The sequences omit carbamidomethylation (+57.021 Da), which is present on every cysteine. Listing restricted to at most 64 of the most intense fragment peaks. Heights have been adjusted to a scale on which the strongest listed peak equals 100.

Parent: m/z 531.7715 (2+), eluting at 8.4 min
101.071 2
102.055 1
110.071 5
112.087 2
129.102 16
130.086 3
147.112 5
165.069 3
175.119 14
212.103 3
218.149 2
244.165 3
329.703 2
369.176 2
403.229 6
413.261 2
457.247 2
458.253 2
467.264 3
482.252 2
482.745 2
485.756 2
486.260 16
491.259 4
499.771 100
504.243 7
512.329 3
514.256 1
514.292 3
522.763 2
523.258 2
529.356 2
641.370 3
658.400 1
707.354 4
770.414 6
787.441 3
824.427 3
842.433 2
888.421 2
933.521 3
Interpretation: M[+15.9949]QEEVVRR, probability 99%
Chemical formula: C42H75N15O15S
Precursor error: -0.3 ppm
Cleavages seen: 5 of 7
Protein: Plectin (PLEC, Q15149)
Residues: 1534-1541
Taxon: Homo sapiens
Marked peaks:
| m/z | ion |
|---|---|
| 175.12 | y1 |
| 529.36 | y4 |
| 658.40 | y5 |
| 329.70 | y5++ |
| 787.44 | y6 |
| 458.25 | y7++ |
| 888.42 | b7 |
| 413.26 | y3-NH3 |
| 512.33 | y4-NH3 |
| 641.37 | y5-NH3 |
| 770.41 | y6-NH3 |
| 212.10 | b2-CH4SO |
| 824.43 | b7-CH4SO |
| 499.77 | precursor-CH4SO++ |
| 522.76 | precursor-H2O++ |
| 523.26 | precursor-NH3++ |
| 101.07 | immonium Q |
| 102.06 | immonium E |
| 112.09 | immonium R-NH3 |

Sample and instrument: Biological source: Homo sapiens. Sample details: material: right atrium biopsy; clinical group: mitral valve regurgitation; fraction: 12. The proteins had been digested by trypsin. The mass spectrometer used was Q Exactive, with HCD as the fragmentation method.